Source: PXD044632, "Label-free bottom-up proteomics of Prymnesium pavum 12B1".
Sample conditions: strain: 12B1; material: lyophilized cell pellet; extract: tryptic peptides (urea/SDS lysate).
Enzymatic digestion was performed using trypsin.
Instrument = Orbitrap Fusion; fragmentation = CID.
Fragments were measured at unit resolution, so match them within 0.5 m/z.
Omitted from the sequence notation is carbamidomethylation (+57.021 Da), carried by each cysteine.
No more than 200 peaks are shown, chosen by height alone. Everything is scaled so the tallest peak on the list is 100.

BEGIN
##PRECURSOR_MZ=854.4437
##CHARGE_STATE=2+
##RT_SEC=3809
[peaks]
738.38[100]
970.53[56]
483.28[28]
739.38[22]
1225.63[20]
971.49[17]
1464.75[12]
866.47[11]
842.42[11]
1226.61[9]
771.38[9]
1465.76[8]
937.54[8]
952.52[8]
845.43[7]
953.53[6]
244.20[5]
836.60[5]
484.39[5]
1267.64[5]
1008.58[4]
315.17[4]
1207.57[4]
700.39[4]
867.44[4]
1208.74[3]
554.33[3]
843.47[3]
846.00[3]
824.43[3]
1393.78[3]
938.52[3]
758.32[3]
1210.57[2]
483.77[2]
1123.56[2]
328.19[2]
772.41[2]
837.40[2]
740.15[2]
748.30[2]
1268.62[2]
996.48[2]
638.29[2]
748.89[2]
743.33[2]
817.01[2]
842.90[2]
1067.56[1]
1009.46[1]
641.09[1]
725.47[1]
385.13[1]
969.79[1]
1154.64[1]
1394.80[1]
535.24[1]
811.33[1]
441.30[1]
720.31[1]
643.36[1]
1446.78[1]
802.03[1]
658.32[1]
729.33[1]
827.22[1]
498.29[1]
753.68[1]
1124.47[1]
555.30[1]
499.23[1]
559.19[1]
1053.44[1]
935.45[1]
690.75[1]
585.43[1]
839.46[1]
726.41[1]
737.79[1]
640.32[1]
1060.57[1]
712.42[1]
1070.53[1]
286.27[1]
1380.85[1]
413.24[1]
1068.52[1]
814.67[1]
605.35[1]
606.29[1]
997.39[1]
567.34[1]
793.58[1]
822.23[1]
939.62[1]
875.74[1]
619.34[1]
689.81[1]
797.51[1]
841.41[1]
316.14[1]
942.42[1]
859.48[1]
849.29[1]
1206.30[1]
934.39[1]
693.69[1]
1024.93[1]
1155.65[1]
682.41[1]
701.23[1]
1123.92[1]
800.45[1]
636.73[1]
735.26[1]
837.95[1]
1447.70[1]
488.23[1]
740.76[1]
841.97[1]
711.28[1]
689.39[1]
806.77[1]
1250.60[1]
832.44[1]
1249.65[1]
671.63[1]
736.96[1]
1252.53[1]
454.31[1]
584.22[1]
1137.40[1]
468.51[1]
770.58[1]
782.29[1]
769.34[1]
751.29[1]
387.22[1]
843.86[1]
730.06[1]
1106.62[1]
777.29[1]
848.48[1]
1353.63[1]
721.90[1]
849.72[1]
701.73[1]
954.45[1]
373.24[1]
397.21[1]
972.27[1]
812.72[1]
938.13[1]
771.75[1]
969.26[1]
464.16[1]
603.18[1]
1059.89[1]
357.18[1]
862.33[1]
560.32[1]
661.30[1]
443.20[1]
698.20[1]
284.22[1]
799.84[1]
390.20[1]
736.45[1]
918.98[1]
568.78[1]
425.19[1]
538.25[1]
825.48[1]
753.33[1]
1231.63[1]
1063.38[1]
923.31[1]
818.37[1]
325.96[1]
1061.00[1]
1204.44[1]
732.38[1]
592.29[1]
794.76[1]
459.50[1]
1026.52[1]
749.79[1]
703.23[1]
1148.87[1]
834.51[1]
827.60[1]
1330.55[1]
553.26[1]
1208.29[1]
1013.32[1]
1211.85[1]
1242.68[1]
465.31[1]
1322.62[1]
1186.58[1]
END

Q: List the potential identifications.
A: VIDLGSDAAQPSAPAAPK
Conf.: 0.99

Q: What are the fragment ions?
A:
mz,ion
244.20,y2
315.17,y3
328.19,b3
483.28,y5
554.33,y6
555.30,y6 isotope
700.39,b7
701.23,b7 isotope
738.38,y8
739.38,y8 isotope
771.38,b8
824.43,b9-H2O
825.48,b9-H2O isotope
842.42,b9
845.43,prec-H2O++
866.47,y9
867.44,y9 isotope
937.54,y10
952.52,b10-H2O
970.53,b10
971.49,b10 isotope
1008.58,y11
1009.46,y11 isotope
1123.56,y12
1207.57,b13-H2O
1210.57,y13
1225.63,b13
1226.61,b13 isotope
1267.64,y14
1268.62,y14 isotope
1393.78,b15
1394.80,b15 isotope
1464.75,b16
1465.76,b16 isotope